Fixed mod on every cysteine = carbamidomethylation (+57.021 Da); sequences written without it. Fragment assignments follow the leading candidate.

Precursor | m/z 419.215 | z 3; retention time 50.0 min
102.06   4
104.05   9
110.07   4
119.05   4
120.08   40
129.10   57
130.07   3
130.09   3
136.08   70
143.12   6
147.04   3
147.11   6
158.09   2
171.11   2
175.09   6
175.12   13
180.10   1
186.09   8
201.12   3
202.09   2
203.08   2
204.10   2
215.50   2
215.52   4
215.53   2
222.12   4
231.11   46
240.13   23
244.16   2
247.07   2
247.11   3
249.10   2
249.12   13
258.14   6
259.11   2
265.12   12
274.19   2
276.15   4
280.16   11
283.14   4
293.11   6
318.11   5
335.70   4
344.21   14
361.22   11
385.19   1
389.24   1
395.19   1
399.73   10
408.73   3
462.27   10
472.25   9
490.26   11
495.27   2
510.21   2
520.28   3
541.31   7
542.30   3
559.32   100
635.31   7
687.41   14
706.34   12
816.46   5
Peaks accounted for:
102.06 a_1
120.08 imm F
136.08 imm Y
158.09 y_1-NH3
175.12 y_1
240.13 internal EK-H2O
249.12 a_2
258.14 internal EK
259.11 b_2-H2O
265.12 internal YE-CO
274.19 y_2
280.16 y_5++
293.11 internal YE
335.70 y_6-NH3++
344.21 y_6++
361.22 y_3
399.73 y_7-H2O++
408.73 y_7++
462.27 y_4
490.26 y_8++
541.31 y_5-H2O
542.30 y_5-NH3
559.32 y_5
687.41 y_6
816.46 y_7
Call: EFYEKPTSVR
Match confidence: 99%
Modifications: none; Formula: C57H86N14O18; Intensity explained: 62%; Bonds covered: 8 of 9; Measured neutral mass: 1254.623 Da

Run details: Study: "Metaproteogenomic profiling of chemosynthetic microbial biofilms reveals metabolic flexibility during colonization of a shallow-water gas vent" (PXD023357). Experimental condition: organism: microbial mat metagenome (Epsilon- and Gammaproteobacteria); material: filamentous microbial biofilm; setting: shallow-water marine gas vent, about 3 m depth; extract: total protein, Laemmli buffer and urea, in-gel trypsin digest; method: label-free nanoLC-MS/MS, C18, Q Exactive HF, data-dependent acquisition. Digest: trypsin.